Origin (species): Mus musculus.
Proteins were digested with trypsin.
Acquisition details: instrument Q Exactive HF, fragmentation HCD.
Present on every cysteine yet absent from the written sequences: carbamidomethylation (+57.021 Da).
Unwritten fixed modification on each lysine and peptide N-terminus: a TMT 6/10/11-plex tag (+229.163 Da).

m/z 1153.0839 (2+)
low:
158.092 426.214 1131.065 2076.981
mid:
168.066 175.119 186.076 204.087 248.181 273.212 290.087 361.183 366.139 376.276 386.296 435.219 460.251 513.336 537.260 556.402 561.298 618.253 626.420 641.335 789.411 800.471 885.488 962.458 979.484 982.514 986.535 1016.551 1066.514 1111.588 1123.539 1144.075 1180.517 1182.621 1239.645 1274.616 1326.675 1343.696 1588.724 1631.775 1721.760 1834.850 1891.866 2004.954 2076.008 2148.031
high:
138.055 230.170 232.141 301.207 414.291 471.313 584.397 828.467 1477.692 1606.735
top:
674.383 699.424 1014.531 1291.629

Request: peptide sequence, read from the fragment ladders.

The precursor has m/z 1153.0839 and charge 2+, which gives a neutral mass of 2304.153 Da.

y fragments, read from the C-terminus, starting with one water and one proton (19.018):
y1 175.119: +156.101 = R
y2 232.141: +57.022 = G
y3 361.183: +129.042 = E
y4 460.251: +99.068 = V
y5 561.298: +101.047 = T
y6 674.383: +113.085 = L/I
y7 789.411: +115.028 = D
y8 979.484: +190.073 = W(+3.99)
y9 1066.514: +87.030 = S
y10 1123.539: +57.025 = G
y12 1291.629: +168.090 = maybe A + P; order not shown
y ion 1477.692: +186.063 = maybe W, or A + D, or E + G; order not shown
y ion 1606.735: +129.043 = E
y ion 1721.760: +115.025 = D
y ion 1834.850: +113.090 = L/I
y ion 1891.866: +57.016 = G
y ion 2004.954: +113.088 = L/I
Intact peptide (MH+) less the final y ion: 300.21 = A with the terminal +229.16

Here is the b series, read from the N-terminus and starting from a proton (1.007):
b1 301.207: +300.200 = A with the terminal +229.16
b2 414.291: +113.084 = L/I
b3 471.313: +57.022 = G
b4 584.397: +113.084 = L/I
b5 699.424: +115.027 = D
b6 828.467: +129.043 = E
b7 885.488: +57.021 = G
b8 1014.531: +129.043 = E
b9 1111.588: +97.057 = P
b10 1182.621: +71.033 = A
b11 1239.645: +57.024 = G
b12 1326.675: +87.030 = S
b ion 1631.775: +305.100 = residues left unassigned

The match is the peptide ALGLDEGEPAGSW[Trp->Kynurenin]DLTVEGR. Its calculated mass is 2304.144 Da. Note that the steps do not separate L from I.

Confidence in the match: 90%
Assignments: y1-NH3 at 158.092; y1 at 175.119; tag ion at 230.170; y2 at 232.141; a1 at 273.212; b1 at 301.207; y3 at 361.183; a2 at 386.296; b2 at 414.291; y4 at 460.251; b3 at 471.313; a4 at 556.402; y5 at 561.298; b4 at 584.397; int(PAGSW[Trp->Kynurenin]D) at 618.253; y6 at 674.383; b5 at 699.424; y7 at 789.411; a6 at 800.471; b6 at 828.467; b7 at 885.488; y8-NH3 at 962.458; y8 at 979.484; a8 at 986.535; b8 at 1014.531; y9 at 1066.514; b9 at 1111.588; y10 at 1123.539; precursor-H2O++ at 1144.075; b10 at 1182.621; b11 at 1239.645; y12 at 1291.629; b12 at 1326.675; y14 at 1477.692; y15-H2O at 1588.724; y15 at 1606.735; b14 at 1631.775; y16 at 1721.760; y17 at 1834.850; y18 at 1891.866; y19 at 2004.954